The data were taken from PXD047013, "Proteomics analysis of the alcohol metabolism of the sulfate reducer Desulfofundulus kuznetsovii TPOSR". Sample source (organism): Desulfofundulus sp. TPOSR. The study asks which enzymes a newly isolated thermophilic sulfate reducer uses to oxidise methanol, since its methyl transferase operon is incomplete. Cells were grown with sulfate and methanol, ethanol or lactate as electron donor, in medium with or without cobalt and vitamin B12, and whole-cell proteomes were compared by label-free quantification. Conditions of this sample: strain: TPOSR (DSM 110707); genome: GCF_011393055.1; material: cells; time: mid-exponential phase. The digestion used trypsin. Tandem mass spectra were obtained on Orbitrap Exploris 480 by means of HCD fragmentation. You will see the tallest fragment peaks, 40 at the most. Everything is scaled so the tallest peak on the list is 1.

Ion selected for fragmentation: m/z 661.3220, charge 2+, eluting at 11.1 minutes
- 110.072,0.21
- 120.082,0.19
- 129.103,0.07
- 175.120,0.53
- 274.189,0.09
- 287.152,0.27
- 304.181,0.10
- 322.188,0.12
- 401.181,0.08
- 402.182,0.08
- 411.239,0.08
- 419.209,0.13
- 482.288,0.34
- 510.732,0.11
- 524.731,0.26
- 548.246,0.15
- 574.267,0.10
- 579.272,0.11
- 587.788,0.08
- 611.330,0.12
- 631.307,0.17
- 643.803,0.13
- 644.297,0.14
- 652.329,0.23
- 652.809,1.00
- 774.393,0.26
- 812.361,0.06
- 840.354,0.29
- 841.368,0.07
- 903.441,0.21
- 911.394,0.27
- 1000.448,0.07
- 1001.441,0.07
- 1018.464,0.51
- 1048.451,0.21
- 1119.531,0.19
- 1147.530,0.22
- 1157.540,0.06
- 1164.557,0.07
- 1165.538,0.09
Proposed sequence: FRDEYEAHVR (prob. 99%)
Mods: none | Elemental formula: C58H84N18O18 | Calculated monoisotopic mass: 1320.6211 Da | Error: +6.3 ppm | Intensity explained: 83% | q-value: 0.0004 | Observed mass: 1320.629 Da
Ion assignments:
110.072	imm H
120.082	imm F
175.120	y1
274.189	y2
287.152	b2-NH3
304.181	b2
401.181	internal RDE
402.182	b3-NH3
419.209	b3
482.288	y4
524.731	b8^2
548.246	b4
574.267	b9^2
579.272	y9-NH3^2
587.788	y9^2
611.330	y5
652.809	prec-NH3^2
774.393	y6
812.361	a6
840.354	b6
903.441	y7
911.394	b7
1000.448	y8-H2O
1001.441	y8-NH3
1018.464	y8
1048.451	b8
1119.531	a9
1147.530	b9
1157.540	y9-NH3